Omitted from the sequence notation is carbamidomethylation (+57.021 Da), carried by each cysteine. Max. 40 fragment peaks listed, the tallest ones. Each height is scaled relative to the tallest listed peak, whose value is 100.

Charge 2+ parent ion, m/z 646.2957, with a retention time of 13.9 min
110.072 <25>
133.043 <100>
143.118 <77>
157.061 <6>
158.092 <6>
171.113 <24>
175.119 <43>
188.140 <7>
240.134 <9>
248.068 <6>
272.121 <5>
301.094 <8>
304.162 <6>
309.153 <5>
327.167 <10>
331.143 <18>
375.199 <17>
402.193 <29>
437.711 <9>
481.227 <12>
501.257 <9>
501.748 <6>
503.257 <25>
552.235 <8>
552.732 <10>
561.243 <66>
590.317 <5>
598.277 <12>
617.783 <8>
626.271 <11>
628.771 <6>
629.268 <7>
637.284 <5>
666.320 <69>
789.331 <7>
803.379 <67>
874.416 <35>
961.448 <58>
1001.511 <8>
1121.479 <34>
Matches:
1. GLCSAHYQAER (high, 99%)
Mods: only the fixed ones; Theoretical neutral mass: 1290.5775 Da; Mass error: -0.5 ppm; Bond coverage: 10 of 10; Protein match: Vegetative protein (MXAN_2650, Q1D904); Position in protein: 91-101; Taxon: Myxococcus xanthus; Residues the ladder does not order: none
Assignments: 110.072 = imm. H; 133.043 = imm. C(cam); 143.118 = a2; 158.092 = y1-NH3; 171.113 = b2; 175.119 = y1; 248.068 = int(CS); 304.162 = y2; 331.143 = b3; 375.199 = y3; 402.193 = y6++; 437.711 = y7++; 481.227 = y8++; 503.257 = y4; 552.235 = y9-H2O++; 552.732 = y9-NH3++; 561.243 = y9++; 598.277 = a6; 617.783 = y10++; 626.271 = b6; 637.284 = prec-H2O++; 666.320 = y5; 789.331 = b7; 803.379 = y6; 874.416 = y7; 961.448 = y8; 1121.479 = y9

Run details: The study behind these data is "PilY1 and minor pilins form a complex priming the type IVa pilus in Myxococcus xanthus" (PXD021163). The analysed material came from Myxococcus xanthus DK 1622. The digestion used trypsin. Mass spectrometer used: Q Exactive.